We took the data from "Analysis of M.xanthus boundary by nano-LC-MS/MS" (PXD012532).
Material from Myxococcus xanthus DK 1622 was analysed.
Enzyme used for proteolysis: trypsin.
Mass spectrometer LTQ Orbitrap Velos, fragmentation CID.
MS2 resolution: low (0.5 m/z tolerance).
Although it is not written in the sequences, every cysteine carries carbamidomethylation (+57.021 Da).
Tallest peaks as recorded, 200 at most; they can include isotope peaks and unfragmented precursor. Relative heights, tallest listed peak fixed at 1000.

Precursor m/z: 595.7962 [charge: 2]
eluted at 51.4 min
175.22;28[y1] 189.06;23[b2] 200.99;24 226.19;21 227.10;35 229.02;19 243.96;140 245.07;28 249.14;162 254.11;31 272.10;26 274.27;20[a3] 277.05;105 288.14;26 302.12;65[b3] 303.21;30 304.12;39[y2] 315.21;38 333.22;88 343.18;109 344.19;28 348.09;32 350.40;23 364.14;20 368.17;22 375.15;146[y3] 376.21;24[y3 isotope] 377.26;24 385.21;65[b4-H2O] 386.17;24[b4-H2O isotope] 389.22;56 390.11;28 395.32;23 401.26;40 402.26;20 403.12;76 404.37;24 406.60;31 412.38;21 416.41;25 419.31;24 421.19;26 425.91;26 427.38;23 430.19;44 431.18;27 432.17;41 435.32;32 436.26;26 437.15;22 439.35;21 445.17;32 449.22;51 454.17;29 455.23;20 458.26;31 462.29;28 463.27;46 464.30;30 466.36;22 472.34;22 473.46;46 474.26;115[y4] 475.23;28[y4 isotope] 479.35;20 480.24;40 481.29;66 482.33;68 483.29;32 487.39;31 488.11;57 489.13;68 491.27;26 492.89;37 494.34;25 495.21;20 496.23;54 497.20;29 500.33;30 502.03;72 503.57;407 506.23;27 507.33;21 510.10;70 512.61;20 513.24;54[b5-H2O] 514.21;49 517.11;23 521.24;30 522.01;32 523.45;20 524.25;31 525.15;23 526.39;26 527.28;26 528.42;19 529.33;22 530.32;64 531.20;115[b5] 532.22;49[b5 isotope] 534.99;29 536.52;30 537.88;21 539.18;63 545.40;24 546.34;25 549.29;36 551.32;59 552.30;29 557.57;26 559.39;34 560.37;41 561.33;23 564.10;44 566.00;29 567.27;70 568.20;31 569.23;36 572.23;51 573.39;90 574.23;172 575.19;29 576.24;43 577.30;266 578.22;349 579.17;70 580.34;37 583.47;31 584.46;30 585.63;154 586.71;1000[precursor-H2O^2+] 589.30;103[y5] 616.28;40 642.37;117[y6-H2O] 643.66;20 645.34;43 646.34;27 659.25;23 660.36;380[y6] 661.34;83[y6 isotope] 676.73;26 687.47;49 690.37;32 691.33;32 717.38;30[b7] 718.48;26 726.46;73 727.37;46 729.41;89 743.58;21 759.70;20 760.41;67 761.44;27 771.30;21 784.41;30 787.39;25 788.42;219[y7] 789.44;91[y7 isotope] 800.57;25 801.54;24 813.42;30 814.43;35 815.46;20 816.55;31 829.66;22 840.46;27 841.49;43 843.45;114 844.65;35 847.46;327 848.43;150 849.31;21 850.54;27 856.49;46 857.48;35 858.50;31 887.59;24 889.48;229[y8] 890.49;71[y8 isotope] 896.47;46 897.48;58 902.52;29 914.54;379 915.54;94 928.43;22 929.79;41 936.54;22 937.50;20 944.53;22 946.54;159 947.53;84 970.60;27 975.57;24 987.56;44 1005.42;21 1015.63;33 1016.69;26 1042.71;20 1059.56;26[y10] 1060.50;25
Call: MGLTQADVAER
Confidence in the match: 99%
Mods: none; Share of listed intensity explained: 27%; Bonds covered: 10 of 10; Protein: DNA-binding protein (MXAN_7467, Q1CVK2); Position in protein: 20-30; Observed mass: 1189.578 Da; Order not shown by the fragments: none